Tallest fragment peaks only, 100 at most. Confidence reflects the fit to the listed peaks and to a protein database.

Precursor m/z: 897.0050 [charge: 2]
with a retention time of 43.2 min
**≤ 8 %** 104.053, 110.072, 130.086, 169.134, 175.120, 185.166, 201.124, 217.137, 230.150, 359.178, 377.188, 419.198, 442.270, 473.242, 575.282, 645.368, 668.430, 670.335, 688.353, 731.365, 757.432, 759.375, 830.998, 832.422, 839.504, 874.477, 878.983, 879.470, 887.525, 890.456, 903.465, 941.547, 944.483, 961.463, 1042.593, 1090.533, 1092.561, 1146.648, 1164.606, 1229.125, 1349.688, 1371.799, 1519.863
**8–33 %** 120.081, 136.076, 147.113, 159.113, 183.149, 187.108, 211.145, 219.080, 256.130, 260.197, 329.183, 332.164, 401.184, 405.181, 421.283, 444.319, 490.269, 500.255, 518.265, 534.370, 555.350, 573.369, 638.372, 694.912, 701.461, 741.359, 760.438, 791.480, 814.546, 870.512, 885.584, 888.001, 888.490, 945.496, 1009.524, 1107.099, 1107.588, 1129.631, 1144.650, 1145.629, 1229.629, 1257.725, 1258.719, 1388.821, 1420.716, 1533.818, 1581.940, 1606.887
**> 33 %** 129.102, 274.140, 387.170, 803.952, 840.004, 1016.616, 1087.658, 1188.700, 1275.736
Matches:
1. SVSMLSTAMALKEALIK (very strong)
PTMs: none | Molecular formula: C78H141N19O24S2 | Calculated mass: 1791.9838 Da | Precursor error: +6.5 ppm | Backbone bonds with an ion: 15 of 16 | From protein: Methyl-coenzyme M reductase subunit beta (mcrB, Q6LWZ9) | Position in protein: 128-144 | Protein's organism: Methanococcus maripaludis | Termini: one end was not made by the enzyme | Order taken from the database: S1-V2
Fragment matches:
m/z 104.05: imm M
m/z 129.10: y1-H2O
m/z 130.09: y1-NH3
m/z 147.11: y1
m/z 159.11: a2
m/z 187.11: b2
m/z 201.12: LS internal
m/z 219.08: SM internal
m/z 256.13: b3-H2O
m/z 260.20: y2
m/z 274.14: b3
m/z 329.18: KEA internal
m/z 332.16: SML internal
m/z 377.19: a4
m/z 387.17: b4-H2O
m/z 405.18: b4
m/z 419.20: SMLS internal
m/z 442.27: ALKE internal
m/z 444.32: y4
m/z 490.27: a5
m/z 500.26: b5-H2O
m/z 518.27: b5
m/z 555.35: y5-H2O
m/z 573.37: y5
m/z 638.37: y12++
m/z 694.91: y13++
m/z 701.46: y6
m/z 759.38: b8-H2O
m/z 760.44: y14++
m/z 803.95: y15++
m/z 814.55: y7
m/z 885.58: y8
m/z 888.00: p-H2O++
m/z 888.49: p-NH3++
m/z 961.46: b10-H2O
m/z 1016.62: y9
m/z 1087.66: y10
m/z 1092.56: b11
m/z 1188.70: y11
m/z 1257.73: y12-H2O
m/z 1258.72: y12-NH3
m/z 1275.74: y12
m/z 1349.69: b13
m/z 1371.80: y13-NH3
m/z 1388.82: y13
m/z 1420.72: b14
m/z 1519.86: y14
m/z 1533.82: b15
m/z 1606.89: y15

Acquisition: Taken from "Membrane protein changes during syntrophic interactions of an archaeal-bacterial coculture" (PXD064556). The study covers Nitratidesulfovibrio vulgaris str. Hildenborough and Methanococcus maripaludis S2. The sample: treatment: monoculture; material: whole cells; medium: CCMA medium, anaerobic, 37 °C; time: stationary phase. Enzyme used for proteolysis: trypsin. Acquired on Orbitrap Exploris 480 with HCD.